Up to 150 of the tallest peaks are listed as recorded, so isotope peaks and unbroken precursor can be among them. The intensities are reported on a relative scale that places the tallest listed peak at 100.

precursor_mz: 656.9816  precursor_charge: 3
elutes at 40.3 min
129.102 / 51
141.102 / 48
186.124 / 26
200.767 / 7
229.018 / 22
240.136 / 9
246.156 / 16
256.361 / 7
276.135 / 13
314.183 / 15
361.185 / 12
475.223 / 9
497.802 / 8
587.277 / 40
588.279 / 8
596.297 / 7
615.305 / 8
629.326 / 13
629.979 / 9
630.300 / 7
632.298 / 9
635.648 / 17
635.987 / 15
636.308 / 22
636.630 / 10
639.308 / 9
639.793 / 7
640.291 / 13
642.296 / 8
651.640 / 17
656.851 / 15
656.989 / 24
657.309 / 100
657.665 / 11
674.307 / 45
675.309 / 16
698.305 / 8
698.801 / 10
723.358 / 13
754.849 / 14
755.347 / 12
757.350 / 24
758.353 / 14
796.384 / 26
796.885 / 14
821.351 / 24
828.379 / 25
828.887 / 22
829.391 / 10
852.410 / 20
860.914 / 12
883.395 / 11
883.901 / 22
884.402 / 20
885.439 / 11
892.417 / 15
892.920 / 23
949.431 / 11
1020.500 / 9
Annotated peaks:
ion	m/z
y2 +RA	246.156
y3 +D	361.185
y5 +PE	587.277
y6 +S	674.307
y7 +M(ox)	821.351
y8 +K	949.431
y8++	475.223
y12++	698.305
y13++ +L	754.849
y14++ +F	828.379
y15++ +Q	892.417
b1 +(cam)-K	186.124
b2 +Q	314.183
b8	1020.500
y7-CH4SO	757.350
y8-CH4SO	885.439
y14-CH4SO++	796.384
y15-H2O++	883.395
y15-NH3++	883.901
b10-H2O++	639.308
parent-CH4SO+++	635.648
internal QF	276.135
y5 iso1	588.279
parent-CH4SO+++ iso1	635.987
y6 iso1	675.309
y12++ iso1	698.801
y13++ iso1	755.347
y7-CH4SO iso1	758.353
y14-CH4SO++ iso1	796.885
y14++ iso1	828.887
y14++ iso2	829.391
y15-NH3++ iso1	884.402
y15++ iso1	892.920
Possible identities:
* (cam)-KQFLSETEKM(ox)SPEDRA (50%)
* K(cam)QFLSETEKM(ox)SPEDRA (40%)
The site of the modification is ambiguous.
Protein match: Ubiquitin carboxyl-terminal hydrolase isozyme L1 (UCHL1, P09936) | Residues: 115-130

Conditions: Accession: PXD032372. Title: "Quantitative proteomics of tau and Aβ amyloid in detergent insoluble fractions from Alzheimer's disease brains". The sample originates from Homo sapiens. Sample details: material: frontal cortex; clinical group: Alzheimer's disease. The proteins underwent Lys-N digestion. These are HCD spectra acquired on Orbitrap Eclipse.